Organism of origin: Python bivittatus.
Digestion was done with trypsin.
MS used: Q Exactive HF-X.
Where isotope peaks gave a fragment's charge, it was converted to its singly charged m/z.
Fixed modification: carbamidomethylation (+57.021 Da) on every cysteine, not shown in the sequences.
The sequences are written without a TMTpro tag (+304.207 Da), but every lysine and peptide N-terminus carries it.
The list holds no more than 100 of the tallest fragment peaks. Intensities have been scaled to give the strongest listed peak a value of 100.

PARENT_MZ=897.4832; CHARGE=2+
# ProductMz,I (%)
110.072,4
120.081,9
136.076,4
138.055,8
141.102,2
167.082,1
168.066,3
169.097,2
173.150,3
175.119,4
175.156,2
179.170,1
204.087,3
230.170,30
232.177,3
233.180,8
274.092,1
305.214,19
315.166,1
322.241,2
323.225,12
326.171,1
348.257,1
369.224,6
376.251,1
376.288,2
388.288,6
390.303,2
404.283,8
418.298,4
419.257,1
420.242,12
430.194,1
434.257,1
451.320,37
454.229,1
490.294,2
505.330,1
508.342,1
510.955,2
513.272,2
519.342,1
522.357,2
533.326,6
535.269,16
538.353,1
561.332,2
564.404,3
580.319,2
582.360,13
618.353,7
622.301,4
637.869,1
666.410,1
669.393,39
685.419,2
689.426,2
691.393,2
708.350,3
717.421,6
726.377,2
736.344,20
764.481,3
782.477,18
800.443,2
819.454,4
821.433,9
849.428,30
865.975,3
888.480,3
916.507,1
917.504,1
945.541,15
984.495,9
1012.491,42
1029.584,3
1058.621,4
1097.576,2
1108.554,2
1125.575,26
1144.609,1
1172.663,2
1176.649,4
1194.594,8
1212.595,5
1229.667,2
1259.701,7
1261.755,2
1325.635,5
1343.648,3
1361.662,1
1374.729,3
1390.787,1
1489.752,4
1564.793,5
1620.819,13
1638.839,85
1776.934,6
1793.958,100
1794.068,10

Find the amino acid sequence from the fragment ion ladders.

With a charge of 2+, the precursor at m/z 897.4832 amounts to 1792.952 Da as a neutral molecule.

The y ions, taken from the C-terminus, build up from water plus a proton (19.018):
y1 451.320: +432.302 = K(+304.21)
y2 582.360: +131.040 = M
y3 669.393: +87.033 = S
y4 782.477: +113.084 = L/I
y5 945.541: +163.064 = Y
y6 1058.621: +113.080 = L/I
y7 1172.663: +114.042 = N
y8 1259.701: +87.038 = S
y9 1374.729: +115.028 = D
The last y ion falls 419.23 short of MH+, which corresponds to D with the terminal +304.21

b series, N-terminal end first, starting from the mass of a proton (1.007):
b1 420.242: +419.235 = D with the terminal +304.21
b2 535.269: +115.027 = D
b3 622.301: +87.032 = S
b4 736.344: +114.043 = N
b5 849.428: +113.084 = L/I
b6 1012.491: +163.063 = Y
b7 1125.575: +113.084 = L/I
b9 1343.648: +218.073 = possibly A + M(+15.99), or M + S
Mass difference, last b ion to MH+ minus H2O: 432.30 = K(+304.21)

For the matched peptide, DDSNLYISMK, the calculated mass is 1792.953 Da. The masses do not tell L from I, so that choice is not read from the ladders.

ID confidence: very strong, 99%
Interpreted peaks:
451.320 y1+
582.360 y2+
669.393 y3+
782.477 y4+
945.541 y5+
1058.621 y6+
1172.663 y7+
1259.701 y8+
1374.729 y9+
420.242 b1+
535.269 b2+
622.301 b3+
736.344 b4+
849.428 b5+
1012.491 b6+
1125.575 b7+
1343.648 b9+
1108.554 b7-NH3+
1194.594 b8-H2O+
1325.635 b9-H2O+
708.350 a4+
821.433 a5+
984.495 a6+
1097.576 a7+
888.480 precursor-H2O++
1793.958 precursor+
315.166 internal-SNL
430.194 internal-DSNL
136.076 imm Y
305.214 cleaved tag